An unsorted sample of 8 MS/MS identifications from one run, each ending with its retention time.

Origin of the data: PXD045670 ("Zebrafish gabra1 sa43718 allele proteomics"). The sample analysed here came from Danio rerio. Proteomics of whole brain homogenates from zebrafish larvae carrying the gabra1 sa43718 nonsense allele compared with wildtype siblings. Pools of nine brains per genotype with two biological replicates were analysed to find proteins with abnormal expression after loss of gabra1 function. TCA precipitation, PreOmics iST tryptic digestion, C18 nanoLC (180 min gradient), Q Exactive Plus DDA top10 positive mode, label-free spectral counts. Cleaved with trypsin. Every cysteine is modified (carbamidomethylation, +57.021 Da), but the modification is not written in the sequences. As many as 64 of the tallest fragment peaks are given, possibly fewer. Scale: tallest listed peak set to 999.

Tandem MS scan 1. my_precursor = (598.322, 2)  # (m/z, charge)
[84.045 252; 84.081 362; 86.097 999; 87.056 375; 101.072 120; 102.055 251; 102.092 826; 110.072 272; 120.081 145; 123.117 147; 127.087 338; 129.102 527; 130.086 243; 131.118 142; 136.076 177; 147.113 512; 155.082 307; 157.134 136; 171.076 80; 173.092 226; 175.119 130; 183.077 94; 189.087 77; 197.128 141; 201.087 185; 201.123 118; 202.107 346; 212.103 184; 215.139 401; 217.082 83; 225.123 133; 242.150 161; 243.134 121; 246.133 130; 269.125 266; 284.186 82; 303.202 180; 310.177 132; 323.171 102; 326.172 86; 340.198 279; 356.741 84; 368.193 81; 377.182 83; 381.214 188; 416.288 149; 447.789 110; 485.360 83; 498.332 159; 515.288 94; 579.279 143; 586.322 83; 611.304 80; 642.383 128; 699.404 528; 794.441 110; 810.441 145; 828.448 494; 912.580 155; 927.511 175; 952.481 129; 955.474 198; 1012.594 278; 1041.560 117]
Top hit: GPNVEGPEIGVK
Reliability: high, 99%
What each peak is: 147.113 y1 +K, 303.202 y3 +GV, 416.288 y4 +I, 642.383 y6 +PE, 699.404 y7 +G, 828.448 y8 +E, 927.511 y9 +V, 1041.560 y10 +N, 155.082 b2 +GP, 269.125 b3 +N, 368.193 b4 +V, 129.102 y1-H2O, 130.086 y1-NH3, 810.441 y8-H2O, 127.087 a2, 340.198 a4, 84.045 E-H2O immonium, 84.081 K-NH3 immonium, 86.097 L/I immonium, 87.056 N immonium, 102.055 E immonium
Retention time: 118.8 min

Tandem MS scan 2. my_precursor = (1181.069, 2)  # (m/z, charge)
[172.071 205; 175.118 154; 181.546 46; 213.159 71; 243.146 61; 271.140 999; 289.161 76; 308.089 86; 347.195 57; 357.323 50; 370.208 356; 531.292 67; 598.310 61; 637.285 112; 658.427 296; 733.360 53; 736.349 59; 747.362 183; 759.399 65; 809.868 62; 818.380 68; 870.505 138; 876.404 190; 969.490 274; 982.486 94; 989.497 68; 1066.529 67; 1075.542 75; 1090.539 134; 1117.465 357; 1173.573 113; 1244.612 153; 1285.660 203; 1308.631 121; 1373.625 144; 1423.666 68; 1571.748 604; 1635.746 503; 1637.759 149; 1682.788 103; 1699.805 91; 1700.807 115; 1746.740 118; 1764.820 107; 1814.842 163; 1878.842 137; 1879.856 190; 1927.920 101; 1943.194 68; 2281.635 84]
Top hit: NGVVIDQPTEAM[Oxidation]TLESEEINR
Reliability: high, 99%
What each peak is: 175.118 y1 +R, 289.161 y2 +N, 531.292 y4 +EI, 747.362 y6 +SE, 876.404 y7 +E, 989.497 y8 +L, 1090.539 y9 +T, 1635.746 y14, 818.380 y14++, 1878.842 y16 +DQ, 172.071 b2 +NG, 271.140 b3 +V, 370.208 b4 +V, 598.310 b6 +ID, 1173.573 y10-CH4SO, 1244.612 y11-CH4SO, 1571.748 y14-CH4SO, 809.868 y14-NH3++, 1699.805 y15-CH4SO, 1814.842 y16-CH4SO, 1927.920 y17-CH4SO, 243.146 a3, 213.159 int VI, 1700.807 y15-CH4SO 13C, 1879.856 y16 13C
Retention time: 155.1 min

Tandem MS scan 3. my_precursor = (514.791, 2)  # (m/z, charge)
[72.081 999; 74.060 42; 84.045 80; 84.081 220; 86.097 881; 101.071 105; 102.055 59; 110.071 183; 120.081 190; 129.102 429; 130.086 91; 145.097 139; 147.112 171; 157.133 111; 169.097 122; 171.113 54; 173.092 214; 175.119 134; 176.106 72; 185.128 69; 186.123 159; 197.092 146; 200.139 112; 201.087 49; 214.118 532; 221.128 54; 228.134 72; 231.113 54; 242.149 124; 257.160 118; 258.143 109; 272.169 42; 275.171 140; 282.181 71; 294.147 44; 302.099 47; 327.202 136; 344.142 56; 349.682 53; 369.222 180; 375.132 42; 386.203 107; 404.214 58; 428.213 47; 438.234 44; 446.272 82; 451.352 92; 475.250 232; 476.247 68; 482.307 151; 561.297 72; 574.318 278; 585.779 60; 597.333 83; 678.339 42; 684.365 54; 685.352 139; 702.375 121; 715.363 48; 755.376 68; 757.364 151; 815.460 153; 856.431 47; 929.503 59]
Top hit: VNLQVAEQK
Reliability: high, 99%
What each peak is: 147.112 y1 +K, 275.171 y2 +Q, 404.214 y3 +E, 475.250 y4 +A, 574.318 y5 +V, 702.375 y6 +Q, 815.460 y7 +L, 929.503 y8 +N, 214.118 b2 +VN, 327.202 b3 +L, 129.102 y1-H2O, 130.086 y1-NH3, 257.160 y2-H2O, 258.143 y2-NH3, 386.203 y3-H2O, 684.365 y6-H2O, 685.352 y6-NH3, 197.092 b2-NH3, 438.234 b4-NH3, 186.123 a2, 171.113 int VA, 173.092 int AE-CO, 200.139 int NL-CO, 201.087 int AE, 228.134 int NL, 428.213 int QVAE, 72.081 V immonium, 84.045 E-H2O immonium, 84.081 K-NH3 immonium, 86.097 L/I immonium, 101.071 Q immonium, 102.055 E immonium
Further peaks fit a co-eluting peptide: IAGKADDIGHDALSR/3 at m/z 513.60, with 175.119 y1, 185.128 b2, 242.149 b3, 446.272 y4, 561.297 y5, 755.376 y7
Retention time: 101.9 min

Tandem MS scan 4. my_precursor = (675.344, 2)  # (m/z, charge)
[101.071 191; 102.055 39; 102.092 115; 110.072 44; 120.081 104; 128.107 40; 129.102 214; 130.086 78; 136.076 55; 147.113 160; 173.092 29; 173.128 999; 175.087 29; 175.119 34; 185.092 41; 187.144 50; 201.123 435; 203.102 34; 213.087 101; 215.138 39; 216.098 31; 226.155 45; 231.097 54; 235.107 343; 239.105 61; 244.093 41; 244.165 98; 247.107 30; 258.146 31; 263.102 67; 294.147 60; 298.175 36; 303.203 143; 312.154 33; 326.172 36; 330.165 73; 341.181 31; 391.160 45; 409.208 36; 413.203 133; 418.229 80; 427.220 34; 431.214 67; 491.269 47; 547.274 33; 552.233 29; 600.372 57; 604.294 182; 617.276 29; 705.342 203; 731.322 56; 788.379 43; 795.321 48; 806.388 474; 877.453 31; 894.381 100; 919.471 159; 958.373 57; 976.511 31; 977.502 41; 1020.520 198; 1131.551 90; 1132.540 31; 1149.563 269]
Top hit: TVETITTGEDGVK
Reliability: high, 99%
What each peak is: 147.113 y1 +K, 303.203 y3 +GV, 418.229 y4 +D, 547.274 y5 +E, 604.294 y6 +G, 705.342 y7 +T, 806.388 y8 +T, 919.471 y9 +I, 1020.520 y10 +T, 1149.563 y11 +E, 201.123 b2 +TV, 330.165 b3 +E, 431.214 b4 +T, 129.102 y1-H2O, 130.086 y1-NH3, 788.379 y8-H2O, 1131.551 y11-H2O, 1132.540 y11-NH3, 312.154 b3-H2O, 413.203 b4-H2O, 173.128 a2, 185.092 int TT-H2O, 187.144 int TI-CO, 203.102 int TT, 213.087 int ET-H2O, 215.138 int TI, 231.097 int ET, 102.055 E immonium
Retention time: 112.1 min

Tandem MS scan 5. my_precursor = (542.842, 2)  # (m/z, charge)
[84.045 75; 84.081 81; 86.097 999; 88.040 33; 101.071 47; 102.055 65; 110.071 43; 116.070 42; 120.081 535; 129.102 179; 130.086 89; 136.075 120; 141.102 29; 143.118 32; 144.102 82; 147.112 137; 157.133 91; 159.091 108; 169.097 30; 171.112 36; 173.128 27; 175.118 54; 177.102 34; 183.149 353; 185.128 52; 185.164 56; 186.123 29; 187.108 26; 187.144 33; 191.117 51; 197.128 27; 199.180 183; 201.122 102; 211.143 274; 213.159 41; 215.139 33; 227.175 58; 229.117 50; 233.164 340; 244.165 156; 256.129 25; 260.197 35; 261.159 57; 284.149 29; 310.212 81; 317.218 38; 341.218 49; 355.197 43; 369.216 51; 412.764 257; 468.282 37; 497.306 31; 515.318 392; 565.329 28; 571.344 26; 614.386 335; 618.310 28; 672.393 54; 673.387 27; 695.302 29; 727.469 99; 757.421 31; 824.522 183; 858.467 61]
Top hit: FIPIVPTGIK
Reliability: high, 99%
What each peak is: 147.112 y1 +K, 260.197 y2 +I, 317.218 y3 +G, 515.318 y5 +PT, 614.386 y6 +V, 727.469 y7 +I, 824.522 y8 +P, 412.764 y8++, 261.159 b2 +FI, 129.102 y1-H2O, 130.086 y1-NH3, 497.306 y5-H2O, 233.164 a2, 143.118 int GI-CO, 171.112 int GI, 183.149 int IP-CO, 185.164 int IV-CO, 197.128 int VP, 211.143 int IP, 213.159 int IV, 256.129 int PTG, 310.212 int PIV, 355.197 int VPTG, 565.329 int PIVPTG, 84.081 K-NH3 immonium, 86.097 L/I immonium, 120.081 F immonium
Retention time: 160.3 min

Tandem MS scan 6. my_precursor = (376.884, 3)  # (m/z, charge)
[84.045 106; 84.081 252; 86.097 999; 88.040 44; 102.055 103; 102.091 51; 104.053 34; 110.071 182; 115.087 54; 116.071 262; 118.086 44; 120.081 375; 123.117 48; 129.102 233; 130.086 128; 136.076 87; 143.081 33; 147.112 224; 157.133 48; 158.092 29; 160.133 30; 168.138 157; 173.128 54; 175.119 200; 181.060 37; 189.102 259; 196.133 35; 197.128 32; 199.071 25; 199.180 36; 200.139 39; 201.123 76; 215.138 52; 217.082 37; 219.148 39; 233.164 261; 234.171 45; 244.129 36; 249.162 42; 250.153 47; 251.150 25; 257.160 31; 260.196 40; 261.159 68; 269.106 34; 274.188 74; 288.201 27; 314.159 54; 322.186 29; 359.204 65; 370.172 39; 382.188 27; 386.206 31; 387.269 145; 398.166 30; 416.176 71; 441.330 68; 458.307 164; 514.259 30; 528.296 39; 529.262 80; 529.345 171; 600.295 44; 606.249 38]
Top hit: KDGDLAAALVR
Reliability: high, 99%
What each peak is: 175.119 y1 +R, 274.188 y2 +V, 387.269 y3 +L, 458.307 y4 +A, 529.345 y5 +A, 244.129 b2 +KD, 416.176 b4 +GD, 529.262 b5 +L, 600.295 b6 +A, 158.092 y1-NH3, 257.160 y2-NH3, 398.166 b4-H2O, 84.081 K-NH3 immonium, 86.097 L/I immonium, 88.040 D immonium
Retention time: 122.9 min

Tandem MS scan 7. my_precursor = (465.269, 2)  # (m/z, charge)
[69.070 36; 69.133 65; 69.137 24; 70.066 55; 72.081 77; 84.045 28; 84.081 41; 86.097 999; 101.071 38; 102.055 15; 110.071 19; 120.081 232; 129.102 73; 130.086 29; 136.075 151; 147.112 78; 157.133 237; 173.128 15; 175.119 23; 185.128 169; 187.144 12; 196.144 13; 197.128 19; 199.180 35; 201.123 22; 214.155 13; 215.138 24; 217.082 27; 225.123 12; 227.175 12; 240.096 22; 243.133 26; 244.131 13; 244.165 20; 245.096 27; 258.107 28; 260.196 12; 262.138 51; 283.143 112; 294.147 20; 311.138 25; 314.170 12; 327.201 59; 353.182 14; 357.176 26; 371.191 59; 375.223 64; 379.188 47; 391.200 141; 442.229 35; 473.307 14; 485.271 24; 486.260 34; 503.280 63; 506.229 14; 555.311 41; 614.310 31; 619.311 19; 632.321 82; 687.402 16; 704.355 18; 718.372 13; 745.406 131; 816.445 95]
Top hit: IAIEQLDK
Reliability: high, 99%
What each peak is: 147.112 y1 +K, 262.138 y2 +D, 375.223 y3 +L, 503.280 y4 +Q, 632.321 y5 +E, 745.406 y6 +I, 816.445 y7 +A, 185.128 b2 +IA, 555.311 b5 +IEQ, 129.102 y1-H2O, 130.086 y1-NH3, 244.131 y2-H2O, 485.271 y4-H2O, 614.310 y5-H2O, 157.133 a2, 215.138 int IE-CO, 225.123 int IE-H2O, 240.096 int EQ-H2O, 243.133 int IE, 258.107 int EQ, 314.170 int AIE, 353.182 int IEQ-H2O, 357.176 int QLD, 371.191 int IEQ, 442.229 int AIEQ, 84.045 E-H2O immonium, 84.081 K-NH3 immonium, 86.097 L/I immonium, 101.071 Q immonium, 102.055 E immonium
Retention time: 122.8 min

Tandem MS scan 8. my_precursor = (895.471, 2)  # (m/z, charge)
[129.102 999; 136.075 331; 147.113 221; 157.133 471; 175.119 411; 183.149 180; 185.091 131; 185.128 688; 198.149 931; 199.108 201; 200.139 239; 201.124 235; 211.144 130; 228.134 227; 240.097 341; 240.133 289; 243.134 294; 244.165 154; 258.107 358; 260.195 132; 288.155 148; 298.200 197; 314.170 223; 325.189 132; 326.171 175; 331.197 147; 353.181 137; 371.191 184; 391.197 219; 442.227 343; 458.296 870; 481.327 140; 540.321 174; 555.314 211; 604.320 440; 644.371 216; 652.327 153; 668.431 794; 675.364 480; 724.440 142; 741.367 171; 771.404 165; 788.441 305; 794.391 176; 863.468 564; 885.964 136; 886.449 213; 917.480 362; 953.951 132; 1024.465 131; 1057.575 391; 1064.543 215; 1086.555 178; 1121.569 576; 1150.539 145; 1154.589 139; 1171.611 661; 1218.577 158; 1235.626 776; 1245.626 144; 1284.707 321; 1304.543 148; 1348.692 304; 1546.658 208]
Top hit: ALEQLNGFELAGRPM[Oxidation]K
Reliability: high, 99%
What each peak is: 147.113 y1 +K, 391.197 y3 +PM[Oxidation], 604.320 y5 +GR, 675.364 y6 +A, 788.441 y7 +L, 917.480 y8 +E, 1064.543 y9 +F, 1121.569 y10 +G, 1235.626 y11 +N, 1348.692 y12 +L, 185.128 b2 +AL, 314.170 b3 +E, 442.227 b4 +Q, 555.314 b5 +L, 129.102 y1-H2O, 540.321 y5-CH4SO, 724.440 y7-CH4SO, 771.404 y7-NH3, 1057.575 y10-CH4SO, 1171.611 y11-CH4SO, 1218.577 y11-NH3, 1284.707 y12-CH4SO, 794.391 y14-H2O++, 652.327 b6-NH3, 157.133 a2, 863.468 prec-CH4SO++, 886.449 prec-H2O++, 353.181 int LEQ-H2O, 371.191 int LEQ
Retention time: 146.9 min